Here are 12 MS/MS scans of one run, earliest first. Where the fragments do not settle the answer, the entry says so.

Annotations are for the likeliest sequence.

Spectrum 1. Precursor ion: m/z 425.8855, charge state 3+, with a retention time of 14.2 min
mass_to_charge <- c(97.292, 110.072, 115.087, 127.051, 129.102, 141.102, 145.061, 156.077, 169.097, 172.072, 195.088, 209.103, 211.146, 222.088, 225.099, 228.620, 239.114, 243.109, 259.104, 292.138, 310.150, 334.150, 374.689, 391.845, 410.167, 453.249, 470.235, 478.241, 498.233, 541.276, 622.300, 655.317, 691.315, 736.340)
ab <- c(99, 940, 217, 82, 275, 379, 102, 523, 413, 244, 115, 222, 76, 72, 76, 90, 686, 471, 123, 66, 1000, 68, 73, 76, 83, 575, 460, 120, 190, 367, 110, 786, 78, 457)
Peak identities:
y1 156.077
y2 243.109
y4 453.249
b4 470.235
b5 541.276
b6 655.317
y2-H2O 225.099
internal PA-CO 141.102
internal PA 169.097
internal PL 211.146
imm. H 110.072
Likeliest peptide: RTPDANPAPLSH
Probability correct: 99%
Chemical formula: C54H86N18O18; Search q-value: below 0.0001; Measured neutral mass: 1274.635 Da; Residues whose order the peaks leave open: R1-D4, P7-A8, P9-L10

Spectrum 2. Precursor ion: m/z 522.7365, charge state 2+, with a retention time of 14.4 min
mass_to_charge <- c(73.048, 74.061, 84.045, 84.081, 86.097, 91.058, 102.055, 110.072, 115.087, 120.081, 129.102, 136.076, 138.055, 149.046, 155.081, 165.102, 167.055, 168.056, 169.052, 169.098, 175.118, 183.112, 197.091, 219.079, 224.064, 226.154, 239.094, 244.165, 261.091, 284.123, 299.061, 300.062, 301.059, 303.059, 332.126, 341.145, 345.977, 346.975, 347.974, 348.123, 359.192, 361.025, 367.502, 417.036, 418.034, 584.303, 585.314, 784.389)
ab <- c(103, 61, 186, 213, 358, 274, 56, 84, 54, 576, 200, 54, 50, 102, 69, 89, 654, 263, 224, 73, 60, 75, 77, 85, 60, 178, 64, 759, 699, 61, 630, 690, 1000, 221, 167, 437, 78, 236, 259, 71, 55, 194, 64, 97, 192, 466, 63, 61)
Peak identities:
y2 244.165
y3 359.192
y5 584.303
y7 784.389
b2 261.091
b3 332.126
y1-H2O 129.102
y2-H2O 226.154
b2-CH4SO 197.091
internal PQD 341.145
internal M[Oxidation]AE 348.123
imm. E-H2O 84.045
imm. K-NH3 84.081
imm. E 102.055
Likeliest peptide: [Acetyl]-AM[Oxidation]AEPQDPK
Probability correct: 99%
Chemical formula: C43H69N11O17S; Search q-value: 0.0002; Measured neutral mass: 1043.458 Da; Residues whose order the peaks leave open: A1-M2, P5-Q6, P8-K9

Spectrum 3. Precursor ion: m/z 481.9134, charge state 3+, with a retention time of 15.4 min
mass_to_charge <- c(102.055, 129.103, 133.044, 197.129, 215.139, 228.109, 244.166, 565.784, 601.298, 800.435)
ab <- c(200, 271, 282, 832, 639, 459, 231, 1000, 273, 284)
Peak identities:
y2 244.166
y7 800.435
y10^2+ 565.784
y11^2+ 601.298
y1-H2O 129.103
a1 102.055
a2 215.139
imm. C(cam) 133.044
Likeliest peptide: ELAGLC[Carbamidomethyl]GEKQNPK
Probability correct: 90%
Chemical formula: C60H102N18O21S; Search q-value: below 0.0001; Measured neutral mass: 1442.718 Da; Residues whose order the peaks leave open: E1-L2, G4-C6, G7-N11, P12-K13

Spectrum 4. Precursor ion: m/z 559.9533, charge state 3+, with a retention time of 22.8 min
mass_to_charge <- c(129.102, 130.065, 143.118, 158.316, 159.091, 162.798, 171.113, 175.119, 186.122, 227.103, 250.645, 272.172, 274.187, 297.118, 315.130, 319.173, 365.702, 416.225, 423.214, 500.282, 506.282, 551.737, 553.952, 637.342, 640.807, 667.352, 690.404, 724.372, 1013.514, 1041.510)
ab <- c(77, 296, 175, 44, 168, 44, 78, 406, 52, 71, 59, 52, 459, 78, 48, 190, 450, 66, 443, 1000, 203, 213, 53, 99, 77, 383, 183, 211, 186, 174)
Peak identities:
y1 175.119
y2 274.187
y4 500.282
y4^2+ 250.645
y5 637.342
y5^2+ 319.173
y6 724.372
y11^2+ 640.807
b2 171.113
b7 667.352
b10 1041.510
a2 143.118
a10 1013.514
p-H2O^3+ 553.952
internal PE 227.103
imm. W 159.091
Likeliest peptide: GLARPGDWTSHPEVR
Probability correct: 99%
Chemical formula: C73H112N24O22; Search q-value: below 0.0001; Measured neutral mass: 1676.838 Da; Residues whose order the peaks leave open: G1-L2, A3-R4, P5-D7, W8-T9, P12-E13

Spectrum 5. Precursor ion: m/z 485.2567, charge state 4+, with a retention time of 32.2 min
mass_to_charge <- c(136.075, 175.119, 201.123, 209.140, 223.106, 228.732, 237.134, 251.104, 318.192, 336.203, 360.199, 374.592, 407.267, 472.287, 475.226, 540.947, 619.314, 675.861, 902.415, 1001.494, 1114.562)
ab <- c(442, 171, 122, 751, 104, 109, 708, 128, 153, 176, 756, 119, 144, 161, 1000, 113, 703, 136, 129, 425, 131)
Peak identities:
y1 175.119
y4 360.199
y5 475.226
b2 237.134
b3 336.203
b11^2+ 619.314
b12^2+ 675.861
b3-H2O 318.192
a2 209.140
Likeliest peptide: HVVITSVDRDDLLDGGAR
Probability correct: 90%
Chemical formula: C81H136N26O29; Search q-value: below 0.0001; Measured neutral mass: 1936.998 Da; Residues whose order the peaks leave open: H1-V2, I4-D11, G15-A17

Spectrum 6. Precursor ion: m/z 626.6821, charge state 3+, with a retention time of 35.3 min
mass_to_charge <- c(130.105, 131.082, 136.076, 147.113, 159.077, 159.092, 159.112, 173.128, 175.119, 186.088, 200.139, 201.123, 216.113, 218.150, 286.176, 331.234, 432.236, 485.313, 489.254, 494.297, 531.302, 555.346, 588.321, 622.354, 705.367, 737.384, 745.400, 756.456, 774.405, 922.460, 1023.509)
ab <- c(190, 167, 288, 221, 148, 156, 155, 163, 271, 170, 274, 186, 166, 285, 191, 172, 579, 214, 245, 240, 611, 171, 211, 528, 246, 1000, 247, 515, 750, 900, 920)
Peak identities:
y1 147.113
y2 218.150
y3 331.234
y4 494.297
y6 622.354
y7 737.384
y9 922.460
y10 1023.509
b2 200.139
b5 485.313
b8 756.456
b16^2+ 774.405
y2-NH3 201.123
y15-NH3^2+ 745.400
internal TG-CO 131.082
internal TG 159.077
internal GQ 186.088
internal TAL 286.176
imm. Y 136.076
Likeliest peptide: AKTALITGVTGQDGAYLAK
Probability correct: 99%
Chemical formula: C83H140N22O27; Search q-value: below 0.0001; Measured neutral mass: 1877.024 Da; Residues whose order the peaks leave open: A1-K2, T3-L5, I6-G8, G11-Q12, G14-A15

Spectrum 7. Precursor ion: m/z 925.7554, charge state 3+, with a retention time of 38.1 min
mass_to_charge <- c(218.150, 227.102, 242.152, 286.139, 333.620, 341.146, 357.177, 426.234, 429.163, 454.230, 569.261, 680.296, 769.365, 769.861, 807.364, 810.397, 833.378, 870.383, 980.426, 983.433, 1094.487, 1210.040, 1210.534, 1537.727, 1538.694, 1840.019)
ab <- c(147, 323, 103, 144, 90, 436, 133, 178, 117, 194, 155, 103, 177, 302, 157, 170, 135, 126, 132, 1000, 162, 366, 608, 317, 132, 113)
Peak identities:
y2 218.150
y9 833.378
y10 980.426
y11 1094.487
y15 1537.727
y15^2+ 769.365
y17^2+ 870.383
y19^2+ 983.433
y23^2+ 1210.040
b3 242.152
b4 357.177
b5 454.230
b8 810.397
b7-NH3 680.296
a5 426.234
internal PE 227.102
internal GLD 286.139
internal PEN 341.146
internal PESD 429.163
y15^2+ isotope 769.861
y23^2+ isotope 1210.534
Likeliest peptide: AGLDPENLPESDPSKMNFGSGGNQDAK
Probability correct: 90%
Chemical formula: C115H179N33O45S; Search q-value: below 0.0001; Measured neutral mass: 2774.244 Da; Residues whose order the peaks leave open: A1-L3, E6-L8, P9-E10, S11-D12, P13-M16, G19-D25, A26-K27

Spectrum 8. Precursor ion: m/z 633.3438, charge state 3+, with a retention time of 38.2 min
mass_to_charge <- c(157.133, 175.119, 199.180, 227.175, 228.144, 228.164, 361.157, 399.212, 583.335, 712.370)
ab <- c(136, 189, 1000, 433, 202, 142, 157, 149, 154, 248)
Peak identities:
y1 175.119
y3 399.212
y5 583.335
y6 712.370
b2 227.175
a2 199.180
Likeliest peptide: LLEDAKGFIAQEAIHSR
Probability correct: 90%
Chemical formula: C84H136N24O26; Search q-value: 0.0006; Measured neutral mass: 1897.010 Da; Residues whose order the peaks leave open: E3-Q11, A13-I14, H15-S16

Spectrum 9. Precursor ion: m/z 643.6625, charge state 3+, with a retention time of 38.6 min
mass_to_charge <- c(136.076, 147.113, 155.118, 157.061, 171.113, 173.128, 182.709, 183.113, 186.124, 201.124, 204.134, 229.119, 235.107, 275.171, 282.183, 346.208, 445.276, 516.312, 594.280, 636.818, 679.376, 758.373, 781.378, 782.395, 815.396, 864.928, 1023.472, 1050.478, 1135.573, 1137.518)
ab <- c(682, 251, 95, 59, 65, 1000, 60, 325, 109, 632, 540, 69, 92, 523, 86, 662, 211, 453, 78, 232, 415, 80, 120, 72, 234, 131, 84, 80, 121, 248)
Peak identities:
y1 147.113
y2 204.134
y3 275.171
y4 346.208
y5 445.276
y6 516.312
y7 679.376
y11 1135.573
y12^2+ 636.818
y15^2+ 815.396
y16^2+ 864.928
b2 201.124
b9 1023.472
b10 1137.518
y2-H2O 186.124
b2-H2O 183.113
b3-H2O 282.183
a2 173.128
internal AV 171.113
internal DL 229.119
internal YA 235.107
imm. Y 136.076
Likeliest peptide: VTVDLEHNDNIYAVAAGK
Probability correct: 99%
Chemical formula: C84H133N23O29; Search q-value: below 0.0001; Measured neutral mass: 1927.966 Da; Residues whose order the peaks leave open: V1-T2, D4-E6, N8-D9

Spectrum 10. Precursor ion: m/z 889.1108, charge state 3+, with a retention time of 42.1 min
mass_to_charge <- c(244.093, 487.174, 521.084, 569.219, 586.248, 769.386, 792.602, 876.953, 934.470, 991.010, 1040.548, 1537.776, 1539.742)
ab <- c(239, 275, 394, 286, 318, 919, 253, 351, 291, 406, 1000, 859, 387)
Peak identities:
y13 1537.776
y13^2+ 769.386
y15^2+ 876.953
y16^2+ 934.470
y17^2+ 991.010
y18^2+ 1040.548
b3 244.093
b5 487.174
b6 586.248
b6-NH3 569.219
Likeliest peptide: DGAENVVIDSKPDVFNHNLETVPR
Probability correct: 90%
Chemical formula: C115H181N33O40; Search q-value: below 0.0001; Measured neutral mass: 2664.311 Da; Residues whose order the peaks leave open: D1-A3, E4-N5, S10-K11, P12-R24

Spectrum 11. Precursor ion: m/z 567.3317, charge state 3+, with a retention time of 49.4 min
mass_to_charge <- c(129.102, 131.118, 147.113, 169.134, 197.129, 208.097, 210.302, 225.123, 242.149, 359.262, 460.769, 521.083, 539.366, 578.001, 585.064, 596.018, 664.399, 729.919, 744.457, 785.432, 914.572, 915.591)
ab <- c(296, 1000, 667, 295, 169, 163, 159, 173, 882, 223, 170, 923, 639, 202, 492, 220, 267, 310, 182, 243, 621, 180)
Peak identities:
y1 147.113
y3 359.262
y7 744.457
y9 914.572
y13^2+ 664.399
y14^2+ 729.919
b2 242.149
y1-H2O 129.102
y15-NH3^2+ 785.432
b2-NH3 225.123
Likeliest peptide: LQMGLDKGLANSILVK
Probability correct: 90%
Chemical formula: C75H134N20O22S; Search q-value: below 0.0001; Measured neutral mass: 1698.973 Da; Residues whose order the peaks leave open: L1-Q2, G4-K7, G8-L9, A10-I13, L14-V15

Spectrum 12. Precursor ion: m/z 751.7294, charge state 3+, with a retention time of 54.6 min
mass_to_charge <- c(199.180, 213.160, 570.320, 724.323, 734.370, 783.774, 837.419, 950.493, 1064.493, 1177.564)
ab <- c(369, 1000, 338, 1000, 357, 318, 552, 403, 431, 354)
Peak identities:
y6 724.323
y7 837.419
y8 950.493
b6 734.370
internal IV 213.160
Likeliest peptide: DKDYIVKGGEVVLIDEFTGR
Probability correct: 60%
Next best: anything else [40%]
Measured neutral mass: 2252.166 Da

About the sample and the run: The sample was sourced from Caulobacter vibrioides. The study maps protein interaction partners of the cell-division regulator DipM and its autolysin targets in Caulobacter crescentus by crosslinking co-immunoprecipitation and mass spectrometry. These runs belong to the SdpA-FLAG bait experiment, in which the FLAG-tagged lytic transglycosylase SdpA is compared with an untagged SdpA control strain. Sample details: strain: NA1000 derivative; material: cells; extract: anti-FLAG co-immunoprecipitation after formaldehyde crosslinking. Proteins were subjected to digestion with trypsin. MS instrument: Q Exactive Plus | fragmentation: HCD.